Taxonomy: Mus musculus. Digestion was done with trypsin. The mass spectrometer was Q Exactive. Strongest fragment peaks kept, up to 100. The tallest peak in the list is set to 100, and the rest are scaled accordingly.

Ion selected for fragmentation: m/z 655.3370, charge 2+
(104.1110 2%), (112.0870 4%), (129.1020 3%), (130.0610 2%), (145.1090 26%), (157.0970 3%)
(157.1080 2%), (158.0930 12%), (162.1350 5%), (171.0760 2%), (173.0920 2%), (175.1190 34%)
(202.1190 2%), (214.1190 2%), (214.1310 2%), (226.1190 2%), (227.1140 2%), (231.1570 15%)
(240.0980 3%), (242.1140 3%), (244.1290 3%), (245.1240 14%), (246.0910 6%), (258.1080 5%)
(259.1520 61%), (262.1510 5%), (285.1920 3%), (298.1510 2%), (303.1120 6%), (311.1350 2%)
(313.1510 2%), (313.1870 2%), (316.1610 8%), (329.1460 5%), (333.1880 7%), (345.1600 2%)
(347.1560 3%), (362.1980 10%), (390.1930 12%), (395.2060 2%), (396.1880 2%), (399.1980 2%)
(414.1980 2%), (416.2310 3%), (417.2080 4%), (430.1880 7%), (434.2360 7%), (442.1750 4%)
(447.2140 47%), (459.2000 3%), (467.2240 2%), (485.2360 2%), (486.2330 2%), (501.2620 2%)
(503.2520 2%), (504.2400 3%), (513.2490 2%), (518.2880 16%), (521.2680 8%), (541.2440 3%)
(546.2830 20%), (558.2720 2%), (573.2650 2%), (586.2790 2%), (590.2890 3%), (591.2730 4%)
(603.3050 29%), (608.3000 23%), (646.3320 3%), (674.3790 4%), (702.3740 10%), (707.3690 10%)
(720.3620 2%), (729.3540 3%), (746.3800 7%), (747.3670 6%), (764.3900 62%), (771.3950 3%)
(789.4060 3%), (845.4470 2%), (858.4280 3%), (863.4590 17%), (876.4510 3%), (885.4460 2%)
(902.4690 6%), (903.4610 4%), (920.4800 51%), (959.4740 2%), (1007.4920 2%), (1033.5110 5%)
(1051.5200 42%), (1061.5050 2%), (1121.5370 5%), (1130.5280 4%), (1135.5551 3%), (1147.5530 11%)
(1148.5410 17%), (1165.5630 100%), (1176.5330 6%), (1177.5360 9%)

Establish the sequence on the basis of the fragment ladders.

The 2+ precursor at m/z 655.3370 corresponds to a neutral mass of 1308.659 Da.

y series, read from the C-terminus, starting from water plus a proton (19.018):
y1 175.1190: +156.1012 = R
y2 262.1510: +87.0320 = S
y3 333.1880: +71.0370 = A
y4 434.2360: +101.0480 = T
y5 521.2680: +87.0320 = S
y6 608.3000: +87.0320 = S
y7 707.3690: +99.0690 = V
y8 764.3900: +57.0210 = G
y9 863.4590: +99.0690 = V
y10 920.4800: +57.0210 = G
y11 1051.5200: +131.0400 = M
The whole peptide (MH+) lies 258.15 above the last y ion, matching N with the terminal +144.10

b series, N-terminal residue first, counted from a proton (1.007):
b1 259.1520: +258.1447 = N with the terminal +144.10
b2 390.1930: +131.0410 = M
b3 447.2140: +57.0210 = G
b4 546.2830: +99.0690 = V
b5 603.3050: +57.0220 = G
b6 702.3740: +99.0690 = V
b7 789.4060: +87.0320 = S
b? 1135.5551: +346.1491 = an open gap
Delta mass, final b ion to full peptide (MH+ minus water): 156.10 = R

Assigned peptide [iTRAQ4plex]-NMGVGVSSTASR, theoretical mass 1308.658 Da.

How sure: very strong, 99%
Assigned peaks:
ion	m/z
immonium R-NH3	112.0870
internal-GV-CO	129.1020
intact tag	145.1090
internal-GV	157.0970
y1-H2O	157.1080
y1-NH3	158.0930
internal-TA	173.0920
y1	175.1190
internal-GVG	214.1190
internal-GVS-H2O	226.1190
a1	231.1570
internal-GVS	244.1290
y2-NH3	245.1240
b1	259.1520
y2	262.1510
internal-GVGV	313.1870
y3-NH3	316.1610
y3	333.1880
internal-MGVG	345.1600
internal-SSTA	347.1560
a2	362.1980
b2	390.1930
y4-NH3	417.2080
b3-NH3	430.1880
y4	434.2360
b3	447.2140
y5-H2O	503.2520
y5-NH3	504.2400
a4	518.2880
y5	521.2680
b4	546.2830
b5-NH3	586.2790
y6-H2O	590.2890
y6-NH3	591.2730
b5	603.3050
y6	608.3000
precursor-H2O^2+	646.3320
a6	674.3790
b6	702.3740
y7	707.3690
y8-H2O	746.3800
y8-NH3	747.3670
y8	764.3900
b7-H2O	771.3950
b7	789.4060
y9-H2O	845.4470
b8-H2O	858.4280
y9	863.4590
y10-H2O	902.4690
y10-NH3	903.4610
y10	920.4800
b9-H2O	959.4740
y11-H2O	1033.5110
y11	1051.5200
b11	1135.5551